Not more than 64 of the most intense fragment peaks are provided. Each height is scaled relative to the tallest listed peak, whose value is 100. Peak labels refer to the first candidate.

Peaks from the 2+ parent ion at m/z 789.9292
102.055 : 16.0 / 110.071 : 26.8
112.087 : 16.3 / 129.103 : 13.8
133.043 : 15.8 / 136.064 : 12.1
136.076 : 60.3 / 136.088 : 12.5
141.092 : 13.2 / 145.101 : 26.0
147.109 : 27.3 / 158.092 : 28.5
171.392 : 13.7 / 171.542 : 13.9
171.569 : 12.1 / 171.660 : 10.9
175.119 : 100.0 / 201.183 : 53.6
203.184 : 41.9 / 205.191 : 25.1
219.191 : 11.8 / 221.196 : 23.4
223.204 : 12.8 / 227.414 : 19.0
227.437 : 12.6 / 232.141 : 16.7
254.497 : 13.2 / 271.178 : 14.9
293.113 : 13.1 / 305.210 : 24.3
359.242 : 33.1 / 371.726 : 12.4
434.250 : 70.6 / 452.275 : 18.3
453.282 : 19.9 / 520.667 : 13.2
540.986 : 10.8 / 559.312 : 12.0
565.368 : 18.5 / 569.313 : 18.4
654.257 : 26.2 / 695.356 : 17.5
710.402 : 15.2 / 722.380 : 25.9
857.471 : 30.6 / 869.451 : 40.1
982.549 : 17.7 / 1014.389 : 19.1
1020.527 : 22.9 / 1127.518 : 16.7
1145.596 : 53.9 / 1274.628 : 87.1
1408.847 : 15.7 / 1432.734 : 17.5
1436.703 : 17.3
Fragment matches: y1 at 175.119 | y3 at 359.242 | y5 at 559.312 | y6 at 722.380 | y7 at 869.451 | y8 at 982.549 | y9 at 1145.596 | b1 at 434.250 | b3 at 710.402 | b4 at 857.471 | b5 at 1020.527 | y1-17 at 158.092 | y2-17 at 271.178 | a2 at 569.313 | Imm-E at 102.055 | Imm-R-17 at 112.087 | Imm-Y at 136.076 | tag ion at 305.210
Possible peptides:
1) (itraq8)-EYLFYAEALR (confidence 99%)
Calculated monoisotopic mass: 1577.8396 Da; Precursor mass error: +2.7 ppm; Share of listed intensity explained: 44%; Measured neutral mass: 1577.844 Da; Stretches of unproven order: A6-E7, A8-L9

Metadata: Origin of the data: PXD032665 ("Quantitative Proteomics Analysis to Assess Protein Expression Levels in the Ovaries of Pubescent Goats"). Organism(s): Capra hircus. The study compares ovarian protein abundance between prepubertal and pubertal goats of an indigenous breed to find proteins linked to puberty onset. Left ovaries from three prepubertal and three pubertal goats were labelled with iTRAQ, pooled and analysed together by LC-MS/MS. Conditions of this sample: strain: Anhui white goat; material: ovary; itraq mix: prepubertal and pubertal ovaries. Protein cleavage by trypsin. Spectrometer: Q Exactive HF.